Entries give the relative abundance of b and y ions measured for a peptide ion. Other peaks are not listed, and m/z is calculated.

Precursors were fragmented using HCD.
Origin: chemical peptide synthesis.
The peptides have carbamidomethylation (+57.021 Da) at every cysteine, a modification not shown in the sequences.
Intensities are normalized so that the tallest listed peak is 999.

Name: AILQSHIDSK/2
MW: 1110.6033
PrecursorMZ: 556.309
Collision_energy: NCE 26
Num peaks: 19
147.113 80 y1
185.128 507 b2
234.145 740 y2
298.213 147 b3
349.172 135 y3
407.706 62 y7^2
426.271 31 b4
462.256 85 y4
464.248 999 y8^2
513.303 27 b5
520.790 142 y9^2
599.315 111 y5
650.362 76 b6
686.347 445 y6
763.446 88 b7
814.405 388 y7
878.473 512 b8
927.489 719 y8
965.505 27 b9

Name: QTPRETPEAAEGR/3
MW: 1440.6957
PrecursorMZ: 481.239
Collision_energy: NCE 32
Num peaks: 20
175.119 54 y1
216.614 14 y4^2
230.114 43 b2
232.140 224 y2
252.132 18 y5^2
361.183 157 y3
365.180 176 y7^2
432.220 297 y4
470.230 19 b8^2
503.257 525 y5
505.749 16 b9^2
606.802 999 y11^2
612.310 21 b5
632.300 234 y6
634.299 30 b12^2
657.326 55 y12^2
713.358 103 b6
729.353 281 y7
939.453 27 b8
959.443 19 y9

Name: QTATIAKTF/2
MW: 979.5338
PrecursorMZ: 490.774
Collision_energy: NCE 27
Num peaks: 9
166.086 999 y1
230.114 262 b2
267.134 540 y2
340.703 105 y6^2
395.229 248 y3
466.266 802 y4
579.350 319 y5
680.398 333 y6
751.435 431 y7

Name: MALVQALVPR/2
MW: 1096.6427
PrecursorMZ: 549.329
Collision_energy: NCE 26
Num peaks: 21
175.119 24 y1
203.085 438 b2
272.172 400 y2
316.169 651 b3
342.214 92 y6^2
371.240 258 y3
391.748 58 y7^2
415.237 159 b4
448.290 73 y8^2
483.808 14 y9^2
484.324 239 y4
543.296 45 b5
555.361 462 y5
614.333 76 b6
683.420 999 y6
727.417 61 b7
782.488 458 y7
826.486 31 b8
895.572 224 y8
923.538 2 b9
966.609 92 y9

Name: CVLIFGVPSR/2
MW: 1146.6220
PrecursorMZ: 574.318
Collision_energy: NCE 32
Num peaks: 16
175.119 59 y1
260.106 846 b2
262.151 8 y2
331.685 4 y6^2
359.204 213 y3
373.190 593 b3
458.272 78 y4
486.274 64 b4
515.294 420 y5
633.343 5 b5
662.362 999 y6
690.364 5 b6
775.446 581 y7
789.433 9 b7
888.530 814 y8
987.599 27 y9

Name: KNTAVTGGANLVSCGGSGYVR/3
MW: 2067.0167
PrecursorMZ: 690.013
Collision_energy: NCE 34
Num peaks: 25
175.119 212 y1
274.187 32 y2
344.193 17 b3
415.230 28 b4
428.193 53 y8^2
457.738 42 b10^2
494.272 74 y4
514.280 199 b11^2
514.298 199 b5
521.243 16 y10^2
581.304 96 y5
615.346 52 b6
638.326 130 y6
672.367 26 b7
695.347 459 y7
729.389 79 b8
800.426 118 b9
816.394 19 b18^2
855.378 223 y8
914.469 434 b10
942.410 999 y9
947.460 19 b20^2
1027.553 176 b11
1041.478 219 y10
1154.562 37 y11

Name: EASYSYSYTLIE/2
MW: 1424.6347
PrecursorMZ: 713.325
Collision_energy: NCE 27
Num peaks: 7
148.060 999 y1
201.087 87 b2
261.145 977 y2
374.229 68 y3
951.373 62 b8
1052.421 191 b9
1165.505 123 b10

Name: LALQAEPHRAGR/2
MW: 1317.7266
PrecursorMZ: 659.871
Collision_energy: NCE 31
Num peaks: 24
175.119 632 y1
185.128 599 b2
232.140 114 y2
298.213 226 b3
303.178 281 y3
347.199 999 y6^2
411.720 69 y7^2
426.271 154 b4
447.239 142 y8^2
459.279 64 y4
497.308 129 b5
511.268 236 y9^2
567.810 666 y10^2
572.815 43 b11^2
596.338 64 y5
603.329 395 y11^2
626.351 194 b6
693.390 948 y6
822.433 128 y7
860.462 74 b8
1016.564 155 b9
1021.529 121 y9
1087.601 43 b10
1144.622 332 b11

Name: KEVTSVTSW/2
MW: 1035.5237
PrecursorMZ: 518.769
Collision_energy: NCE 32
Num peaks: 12
205.097 999 y1
258.145 43 b2
292.129 909 y2
357.213 77 b3
393.177 45 y3
458.261 81 b4
492.245 24 y4
545.293 146 b5
579.277 11 y5
644.361 202 b6
745.409 133 b7
832.441 176 b8

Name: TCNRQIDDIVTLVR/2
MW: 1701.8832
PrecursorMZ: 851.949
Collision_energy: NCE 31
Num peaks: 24
175.119 508 y1
262.086 69 b2
274.187 40 y2
488.319 109 y4
502.217 48 b8^2
532.230 65 b4
558.759 40 b9^2
587.388 109 y5
608.293 61 b10^2
658.817 65 b11^2
700.472 963 y6
721.410 64 y12^2
773.372 46 b6
801.425 66 y13^2
815.499 929 y7
888.399 999 b7
930.525 217 y8
1003.426 906 b8
1043.609 153 y9
1171.668 190 y10
1215.579 170 b10
1316.626 54 b11
1429.710 62 b12
1528.779 290 b13